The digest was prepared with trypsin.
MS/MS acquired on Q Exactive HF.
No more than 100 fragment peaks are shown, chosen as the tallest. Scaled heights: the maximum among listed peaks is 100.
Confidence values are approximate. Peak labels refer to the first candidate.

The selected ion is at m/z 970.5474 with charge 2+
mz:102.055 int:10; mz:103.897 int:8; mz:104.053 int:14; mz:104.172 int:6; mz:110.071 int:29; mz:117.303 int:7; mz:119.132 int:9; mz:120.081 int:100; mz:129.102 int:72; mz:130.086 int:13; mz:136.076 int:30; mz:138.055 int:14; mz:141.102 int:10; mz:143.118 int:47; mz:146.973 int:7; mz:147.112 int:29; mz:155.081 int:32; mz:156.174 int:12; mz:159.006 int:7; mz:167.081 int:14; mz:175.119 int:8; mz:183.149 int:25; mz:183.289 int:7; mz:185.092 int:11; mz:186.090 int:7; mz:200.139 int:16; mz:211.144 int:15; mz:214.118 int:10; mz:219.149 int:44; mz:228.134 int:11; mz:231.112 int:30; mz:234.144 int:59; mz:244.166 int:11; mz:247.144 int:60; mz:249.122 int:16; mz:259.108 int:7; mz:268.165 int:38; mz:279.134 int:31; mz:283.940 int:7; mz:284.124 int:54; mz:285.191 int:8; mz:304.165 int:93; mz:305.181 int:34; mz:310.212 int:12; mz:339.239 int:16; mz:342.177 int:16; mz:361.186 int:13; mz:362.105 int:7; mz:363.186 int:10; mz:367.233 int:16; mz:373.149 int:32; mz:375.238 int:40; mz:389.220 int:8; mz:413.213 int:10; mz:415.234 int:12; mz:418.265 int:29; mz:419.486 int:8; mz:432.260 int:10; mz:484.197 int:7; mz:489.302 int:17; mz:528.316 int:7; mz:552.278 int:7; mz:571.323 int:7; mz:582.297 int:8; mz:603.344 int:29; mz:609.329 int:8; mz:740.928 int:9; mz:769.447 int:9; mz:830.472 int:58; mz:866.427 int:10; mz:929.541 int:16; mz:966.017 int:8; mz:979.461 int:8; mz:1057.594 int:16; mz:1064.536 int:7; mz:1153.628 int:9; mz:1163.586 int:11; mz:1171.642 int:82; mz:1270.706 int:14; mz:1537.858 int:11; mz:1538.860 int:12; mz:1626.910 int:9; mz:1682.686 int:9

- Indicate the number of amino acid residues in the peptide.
  Residue count: 19.

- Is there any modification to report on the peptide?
  No, none to report.

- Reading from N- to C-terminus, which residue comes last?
  K, lysine.

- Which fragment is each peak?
  147.11: y(1) +K; 234.14: y(2) +S; 305.18: y(3) +A; 418.27: y(4) +L; 489.30: y(5) +A; 603.34: y(6) +N; 830.47: y(8) +NI; 929.54: y(9) +V; 1057.59: y(10) +Q; 1171.64: y(11) +N; 1270.71: y(12) +V; 740.93: y(14)^2 +PL; 1537.86: y(15) +G; 247.14: b(2) +VF; 304.17: b(3) +G; 129.10: y(1)-H2O; 130.09: y(1)-NH3; 1153.63: y(11)-H2O; 219.15: a(2); 155.08: internal GP; 183.15: internal PL-CO; 200.14: internal QV-CO; 211.14: internal PL; 214.12: internal VN; 228.13: internal QV; 268.17: internal GPL; 310.21: internal PLV; 342.18: internal VNQ; 361.19: internal FGVG; 367.23: internal VGPL; 413.21: internal NINA; 120.08: immonium F; 1538.86: y(15) 13C

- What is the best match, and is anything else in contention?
  VFGVGPLVNQVNINALASK - 99%

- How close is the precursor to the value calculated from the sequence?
  Error -4.6 ppm vs. calculated m/z 970.5518.

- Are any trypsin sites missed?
  Zero.

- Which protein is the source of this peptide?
  Complement factor B (CFB, P00751), residues 427 to 445.

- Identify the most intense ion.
  m/z 120.081 is labelled immonium F, which refers to the immonium ion of phenylalanine.